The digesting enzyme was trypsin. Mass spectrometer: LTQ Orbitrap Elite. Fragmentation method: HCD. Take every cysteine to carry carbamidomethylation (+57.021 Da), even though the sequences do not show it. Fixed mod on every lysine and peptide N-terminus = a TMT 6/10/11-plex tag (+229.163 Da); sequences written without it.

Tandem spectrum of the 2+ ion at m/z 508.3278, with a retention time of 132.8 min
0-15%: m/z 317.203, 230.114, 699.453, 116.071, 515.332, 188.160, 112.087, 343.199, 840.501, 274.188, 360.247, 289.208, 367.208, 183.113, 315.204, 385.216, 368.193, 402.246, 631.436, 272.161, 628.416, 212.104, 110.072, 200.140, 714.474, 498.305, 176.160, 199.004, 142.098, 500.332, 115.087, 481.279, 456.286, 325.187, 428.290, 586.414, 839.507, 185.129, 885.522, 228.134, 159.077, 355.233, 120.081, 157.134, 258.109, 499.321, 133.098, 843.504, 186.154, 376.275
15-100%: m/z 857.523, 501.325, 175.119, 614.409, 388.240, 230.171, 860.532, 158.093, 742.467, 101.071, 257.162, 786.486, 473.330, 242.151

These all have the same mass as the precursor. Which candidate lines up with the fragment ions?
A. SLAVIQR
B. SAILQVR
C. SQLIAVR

B
Per candidate, the matched b and y ions number 5 for A, 11 for B and 5 for C.

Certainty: 0.99
Labelled peaks:
- 101.071: immonium Q
- 112.087: immonium R-17
- 157.134: internal AI-28
- 158.093: y(1)-17
- 175.119: y(1)
- 185.129: internal AI
- 200.140: internal QV-28
- 228.134: internal QV
- 230.171: whole tag
- 242.151: internal LQ
- 257.162: y(2)-17
- 274.188: y(2)
- 289.208: a(1)
- 317.203: b(1)
- 355.233: internal ILQ
- 360.247: a(2)
- 388.240: b(2)
- 402.246: y(3)
- 473.330: a(3)
- 498.305: y(4)-17
- 499.321: parent-18^2+
- 501.325: b(3)
- 515.332: y(4)
- 586.414: a(4)
- 614.409: b(4)
- 628.416: y(5)
- 699.453: y(6)
- 714.474: a(5)
- 742.467: b(5)